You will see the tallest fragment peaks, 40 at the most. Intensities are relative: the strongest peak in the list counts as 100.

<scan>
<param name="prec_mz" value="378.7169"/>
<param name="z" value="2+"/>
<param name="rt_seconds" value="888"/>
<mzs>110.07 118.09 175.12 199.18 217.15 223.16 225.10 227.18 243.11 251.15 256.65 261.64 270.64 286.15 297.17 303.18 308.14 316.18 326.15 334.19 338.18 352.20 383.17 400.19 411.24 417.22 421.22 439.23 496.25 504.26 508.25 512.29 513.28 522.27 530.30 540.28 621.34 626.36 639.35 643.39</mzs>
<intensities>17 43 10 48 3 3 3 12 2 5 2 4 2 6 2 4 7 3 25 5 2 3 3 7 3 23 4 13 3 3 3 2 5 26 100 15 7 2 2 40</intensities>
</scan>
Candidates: {"TSHITVV": "highly likely, 95%"}
Chemical formula: C33H57N9O11 | Explained intensity: 39% | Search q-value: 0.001 | Precursor neutral mass: 755.419 Da
Interpreted peaks: [(110.07, "immonium H"), (118.09, "y1"), (217.15, "y2"), (261.64, "b5-H2O++"), (270.64, "b5++"), (308.14, "b3-H2O"), (326.15, "b3"), (334.19, "int HIT-H2O"), (338.18, "int SHI"), (352.20, "int HIT"), (411.24, "a4"), (421.22, "b4-H2O"), (439.23, "b4"), (512.29, "a5"), (522.27, "b5-H2O"), (540.28, "b5"), (621.34, "b6-H2O"), (639.35, "b6")]

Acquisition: Enzymatic digestion was performed using trypsin. The experiment used HCD for fragmentation.